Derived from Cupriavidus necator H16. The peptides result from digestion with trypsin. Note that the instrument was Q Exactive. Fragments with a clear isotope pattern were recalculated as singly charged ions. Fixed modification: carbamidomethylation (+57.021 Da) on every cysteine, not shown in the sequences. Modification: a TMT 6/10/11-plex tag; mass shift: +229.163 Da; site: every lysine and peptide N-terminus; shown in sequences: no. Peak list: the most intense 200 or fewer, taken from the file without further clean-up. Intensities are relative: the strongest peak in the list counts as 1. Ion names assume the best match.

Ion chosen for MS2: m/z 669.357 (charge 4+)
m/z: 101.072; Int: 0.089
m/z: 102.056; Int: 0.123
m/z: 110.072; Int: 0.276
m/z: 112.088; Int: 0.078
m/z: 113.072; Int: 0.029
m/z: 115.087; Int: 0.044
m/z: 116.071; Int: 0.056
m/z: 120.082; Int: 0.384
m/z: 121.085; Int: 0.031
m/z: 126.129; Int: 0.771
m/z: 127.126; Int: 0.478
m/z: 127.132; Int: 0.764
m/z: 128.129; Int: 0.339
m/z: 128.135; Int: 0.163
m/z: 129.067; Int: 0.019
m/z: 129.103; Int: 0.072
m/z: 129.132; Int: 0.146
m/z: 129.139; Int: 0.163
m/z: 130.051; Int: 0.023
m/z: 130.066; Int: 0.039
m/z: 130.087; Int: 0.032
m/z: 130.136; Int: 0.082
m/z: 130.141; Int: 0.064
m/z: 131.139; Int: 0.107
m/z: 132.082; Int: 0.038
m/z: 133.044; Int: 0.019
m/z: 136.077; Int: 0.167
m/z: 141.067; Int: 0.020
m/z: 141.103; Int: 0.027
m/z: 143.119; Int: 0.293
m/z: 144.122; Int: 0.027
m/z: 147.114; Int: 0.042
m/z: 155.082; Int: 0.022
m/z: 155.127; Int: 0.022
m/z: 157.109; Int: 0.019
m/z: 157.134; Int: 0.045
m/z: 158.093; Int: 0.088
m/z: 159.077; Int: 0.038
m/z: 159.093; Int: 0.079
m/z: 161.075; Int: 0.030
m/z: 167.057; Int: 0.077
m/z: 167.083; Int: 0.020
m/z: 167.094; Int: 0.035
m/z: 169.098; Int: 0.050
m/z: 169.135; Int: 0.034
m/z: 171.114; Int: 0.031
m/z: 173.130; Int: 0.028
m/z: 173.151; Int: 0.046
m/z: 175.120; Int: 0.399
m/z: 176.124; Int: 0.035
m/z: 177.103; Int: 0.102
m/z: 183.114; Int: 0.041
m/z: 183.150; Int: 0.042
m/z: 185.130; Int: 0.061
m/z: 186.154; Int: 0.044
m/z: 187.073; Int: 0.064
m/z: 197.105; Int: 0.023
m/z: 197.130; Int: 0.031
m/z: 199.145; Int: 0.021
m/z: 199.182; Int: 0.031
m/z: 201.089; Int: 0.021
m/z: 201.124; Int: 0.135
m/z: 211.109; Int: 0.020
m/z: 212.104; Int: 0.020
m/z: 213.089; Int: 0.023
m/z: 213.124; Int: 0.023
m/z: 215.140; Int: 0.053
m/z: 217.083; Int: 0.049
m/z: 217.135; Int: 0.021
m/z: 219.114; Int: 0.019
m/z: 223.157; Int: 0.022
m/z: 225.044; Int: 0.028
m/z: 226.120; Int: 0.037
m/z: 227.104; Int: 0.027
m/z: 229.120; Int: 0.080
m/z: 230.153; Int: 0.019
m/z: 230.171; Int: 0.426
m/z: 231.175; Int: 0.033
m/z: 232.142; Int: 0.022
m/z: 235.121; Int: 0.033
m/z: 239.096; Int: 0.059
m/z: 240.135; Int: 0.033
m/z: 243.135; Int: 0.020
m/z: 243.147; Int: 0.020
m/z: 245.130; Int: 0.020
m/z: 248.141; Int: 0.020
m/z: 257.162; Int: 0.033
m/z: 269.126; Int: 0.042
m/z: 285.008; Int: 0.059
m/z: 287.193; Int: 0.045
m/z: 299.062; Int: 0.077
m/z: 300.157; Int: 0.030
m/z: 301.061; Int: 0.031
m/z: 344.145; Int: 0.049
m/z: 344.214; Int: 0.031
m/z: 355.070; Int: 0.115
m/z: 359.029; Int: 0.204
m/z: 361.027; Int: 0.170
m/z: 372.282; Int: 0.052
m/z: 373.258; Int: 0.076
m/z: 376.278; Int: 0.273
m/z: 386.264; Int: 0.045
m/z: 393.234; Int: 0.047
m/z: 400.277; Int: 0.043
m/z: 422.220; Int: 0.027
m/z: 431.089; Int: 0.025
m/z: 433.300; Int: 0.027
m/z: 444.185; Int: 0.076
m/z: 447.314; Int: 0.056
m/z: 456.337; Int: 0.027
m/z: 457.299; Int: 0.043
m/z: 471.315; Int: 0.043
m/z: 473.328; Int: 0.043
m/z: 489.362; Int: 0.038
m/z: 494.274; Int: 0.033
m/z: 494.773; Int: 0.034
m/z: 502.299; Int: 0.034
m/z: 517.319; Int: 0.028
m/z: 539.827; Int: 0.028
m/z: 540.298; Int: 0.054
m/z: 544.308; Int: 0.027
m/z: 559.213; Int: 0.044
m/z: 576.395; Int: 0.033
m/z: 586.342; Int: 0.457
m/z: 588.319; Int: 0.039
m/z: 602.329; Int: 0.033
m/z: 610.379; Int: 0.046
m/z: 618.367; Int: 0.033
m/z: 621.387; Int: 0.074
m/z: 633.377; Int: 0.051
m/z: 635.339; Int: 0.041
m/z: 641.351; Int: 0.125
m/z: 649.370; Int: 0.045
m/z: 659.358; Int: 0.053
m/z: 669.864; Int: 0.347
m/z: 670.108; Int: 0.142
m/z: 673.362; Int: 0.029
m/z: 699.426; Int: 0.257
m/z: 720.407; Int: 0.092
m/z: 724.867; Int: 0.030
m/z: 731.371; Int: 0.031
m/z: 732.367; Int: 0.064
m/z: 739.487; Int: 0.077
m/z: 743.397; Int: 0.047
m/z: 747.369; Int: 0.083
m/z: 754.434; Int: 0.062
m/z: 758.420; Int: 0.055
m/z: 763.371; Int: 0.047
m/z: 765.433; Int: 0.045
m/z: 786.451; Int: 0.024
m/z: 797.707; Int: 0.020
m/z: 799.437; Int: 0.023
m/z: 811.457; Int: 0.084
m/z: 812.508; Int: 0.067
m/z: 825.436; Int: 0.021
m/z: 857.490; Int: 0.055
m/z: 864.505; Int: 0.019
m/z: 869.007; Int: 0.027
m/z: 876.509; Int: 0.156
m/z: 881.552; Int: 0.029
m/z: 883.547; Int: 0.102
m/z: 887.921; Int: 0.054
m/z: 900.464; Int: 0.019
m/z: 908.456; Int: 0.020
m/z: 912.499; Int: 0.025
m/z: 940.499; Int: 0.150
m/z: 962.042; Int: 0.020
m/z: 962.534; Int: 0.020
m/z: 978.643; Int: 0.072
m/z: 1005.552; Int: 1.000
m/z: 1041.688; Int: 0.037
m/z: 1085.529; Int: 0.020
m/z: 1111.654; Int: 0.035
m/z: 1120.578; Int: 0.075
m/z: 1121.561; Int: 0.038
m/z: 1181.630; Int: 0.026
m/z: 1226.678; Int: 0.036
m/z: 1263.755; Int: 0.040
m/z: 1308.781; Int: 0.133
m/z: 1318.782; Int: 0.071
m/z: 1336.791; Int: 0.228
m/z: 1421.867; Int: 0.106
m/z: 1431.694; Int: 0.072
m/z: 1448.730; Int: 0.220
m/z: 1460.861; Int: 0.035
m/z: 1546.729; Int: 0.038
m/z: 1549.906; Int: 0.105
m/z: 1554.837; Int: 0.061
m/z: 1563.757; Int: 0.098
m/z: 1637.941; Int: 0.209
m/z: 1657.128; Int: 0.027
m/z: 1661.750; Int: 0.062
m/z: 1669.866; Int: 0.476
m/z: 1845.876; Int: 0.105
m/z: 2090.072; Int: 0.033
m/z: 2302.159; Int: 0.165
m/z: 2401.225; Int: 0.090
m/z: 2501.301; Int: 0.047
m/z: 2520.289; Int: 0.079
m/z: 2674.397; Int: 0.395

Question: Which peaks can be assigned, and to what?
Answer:
y1: 175.12
y3: 373.26
y4: 502.30
y5: 649.37
y6: 720.41
y7: 876.51
y8: 1005.55
y9: 1120.58
y12: 1448.73
y12++: 724.87
y13: 1563.76
b1: 287.19
b2: 400.28
b3: 471.32
b4: 586.34
b5: 699.43
b6: 812.51
b7: 883.55
b9: 1111.65
b10: 1226.68
b13: 1554.84
b14: 1669.87
b19: 2302.16
b20: 2401.23
y1-H2O: 157.11
y1-NH3: 158.09
y2-NH3: 257.16
y8-H2O++: 494.27
y12-NH3: 1431.69
y13-NH3: 1546.73
y14-NH3: 1661.75
y15-NH3++: 887.92
y16-NH3: 1845.88
a2: 372.28
precursor: 2674.40
internal IA-CO: 157.13
internal AD-CO: 159.08
internal IA: 185.13
internal AD: 187.07
internal VV: 199.15
internal DI-CO: 201.12
internal AF: 219.11
internal DI: 229.12
internal IAD: 300.16
internal LDD: 344.15
internal DDGR: 444.19
immonium E: 102.06
immonium R-NH3: 112.09
immonium F: 120.08
intact tag: 230.17
reporter: 126.13
reporter: 127.13
reporter: 127.13
reporter: 128.13
reporter: 128.14
reporter: 129.13
reporter: 129.14
reporter: 130.14
reporter: 130.14
reporter: 131.14
immonium F isotope: 121.09
y1 isotope: 176.12
intact tag isotope: 231.18
y8-H2O++ isotope: 494.77

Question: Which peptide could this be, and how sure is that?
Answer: GIADILALDDGRDDERAFEVVR
Estimated confidence: 99%